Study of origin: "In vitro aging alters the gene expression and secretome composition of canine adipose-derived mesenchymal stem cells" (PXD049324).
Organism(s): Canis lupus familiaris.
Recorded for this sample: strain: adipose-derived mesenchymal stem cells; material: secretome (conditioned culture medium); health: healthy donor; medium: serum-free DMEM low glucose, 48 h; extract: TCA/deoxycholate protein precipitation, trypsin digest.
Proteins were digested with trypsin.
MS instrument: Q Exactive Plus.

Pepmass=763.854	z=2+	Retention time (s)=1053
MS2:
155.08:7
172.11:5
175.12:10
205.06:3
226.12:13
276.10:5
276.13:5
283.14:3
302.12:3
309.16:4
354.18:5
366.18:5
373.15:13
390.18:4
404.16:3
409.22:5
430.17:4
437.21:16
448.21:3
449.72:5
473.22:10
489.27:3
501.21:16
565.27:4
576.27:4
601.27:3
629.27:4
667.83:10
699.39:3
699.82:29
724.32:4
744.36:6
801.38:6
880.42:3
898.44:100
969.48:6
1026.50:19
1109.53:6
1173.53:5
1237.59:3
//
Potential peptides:
* GAPGAM(+15.99)GAPGPAGATGDR (confident)
Modified residues: oxidation on M6; Formula: C61H99N21O23S; Monoisotopic mass: 1525.6943 Da; Measured neutral mass: 1525.693 Da; Order not shown by the fragments: G1-A2, P11-A12, G13-A14, T15-D17
Ion assignments: 175.12 is y1; 448.21 is y4; 576.27 is y6; 744.36 is y8; 801.38 is y9; 898.44 is y10; 449.72 is y10^2; 969.48 is y11; 1026.50 is y12; 1173.53 is y13; 699.82 is y16^2; 226.12 is b3; 283.14 is b4; 354.18 is b5; 501.21 is b6; 629.27 is b8; 880.42 is y10-H2O; 1109.53 is y13-CH4SO; 1237.59 is y15-CH4SO; 667.83 is y16-CH4SO^2; 437.21 is b6-CH4SO; 565.27 is b8-CH4SO; 473.22 is a6; 601.27 is a8; 155.08 is int. PG; 205.06 is int. M(+15.99)G; 276.10 is int. GAM(+15.99); 373.15 is int. PGAM(+15.99); 430.17 is int. PGAM(+15.99)G